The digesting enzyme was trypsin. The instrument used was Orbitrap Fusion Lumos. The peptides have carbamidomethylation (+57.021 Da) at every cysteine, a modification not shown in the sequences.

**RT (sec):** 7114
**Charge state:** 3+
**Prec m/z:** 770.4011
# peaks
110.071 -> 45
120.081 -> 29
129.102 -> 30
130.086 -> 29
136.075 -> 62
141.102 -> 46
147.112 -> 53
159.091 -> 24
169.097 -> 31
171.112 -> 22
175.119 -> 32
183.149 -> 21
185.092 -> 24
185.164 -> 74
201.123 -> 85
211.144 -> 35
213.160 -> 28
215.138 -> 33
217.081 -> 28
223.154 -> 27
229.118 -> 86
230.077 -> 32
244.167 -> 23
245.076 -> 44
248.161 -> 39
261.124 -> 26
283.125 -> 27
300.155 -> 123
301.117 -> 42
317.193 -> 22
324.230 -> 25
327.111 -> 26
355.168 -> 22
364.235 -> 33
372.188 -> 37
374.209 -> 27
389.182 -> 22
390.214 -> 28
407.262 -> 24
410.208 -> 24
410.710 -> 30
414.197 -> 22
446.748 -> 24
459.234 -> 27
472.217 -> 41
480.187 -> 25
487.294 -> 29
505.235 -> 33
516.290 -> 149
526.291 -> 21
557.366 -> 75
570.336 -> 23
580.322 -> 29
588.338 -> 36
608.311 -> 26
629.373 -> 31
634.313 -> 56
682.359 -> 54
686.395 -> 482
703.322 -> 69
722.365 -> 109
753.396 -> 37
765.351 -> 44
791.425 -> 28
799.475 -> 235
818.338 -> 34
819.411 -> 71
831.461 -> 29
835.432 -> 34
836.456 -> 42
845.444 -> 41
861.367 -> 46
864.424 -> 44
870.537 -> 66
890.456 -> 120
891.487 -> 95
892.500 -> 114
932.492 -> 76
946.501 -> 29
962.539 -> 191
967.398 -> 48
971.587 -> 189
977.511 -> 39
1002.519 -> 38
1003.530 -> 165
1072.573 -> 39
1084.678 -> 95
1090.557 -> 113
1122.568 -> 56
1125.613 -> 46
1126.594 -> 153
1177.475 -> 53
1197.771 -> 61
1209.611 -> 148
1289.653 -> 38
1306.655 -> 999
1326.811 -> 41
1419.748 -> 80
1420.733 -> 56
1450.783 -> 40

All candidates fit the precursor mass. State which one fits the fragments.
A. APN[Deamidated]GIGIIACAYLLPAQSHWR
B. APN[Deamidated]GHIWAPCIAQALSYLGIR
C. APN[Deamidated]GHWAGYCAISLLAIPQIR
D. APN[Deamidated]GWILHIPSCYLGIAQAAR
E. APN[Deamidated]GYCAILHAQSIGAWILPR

Candidate D: APN[Deamidated]GWILHIPSCYLGIAQAAR. The counts of b and y ions that match are 2 for A, 3 for B, 2 for C, 16 for D and 2 for E.

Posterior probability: 0.95
Interpreted peaks:
y1 175.119
y3 317.193
y5 516.290
y6 629.373
y7 686.395
y8 799.475
y9 962.539
y10 1122.568
y11 1209.611
y12 1306.655
y13 1419.748
y15++ 835.432
b2 169.097
b7 753.396
b8 890.456
b9 1003.530
a2 141.102
int(LG) 171.112
int(IP-CO) 183.149
int(PS) 185.092
int(IP) 211.144
int(ILH) 364.235
int(N[Deamidated]GWI) 472.217
int(PN[Deamidated]GWIL) 682.359
imm H 110.071
imm Y 136.075
imm W 159.091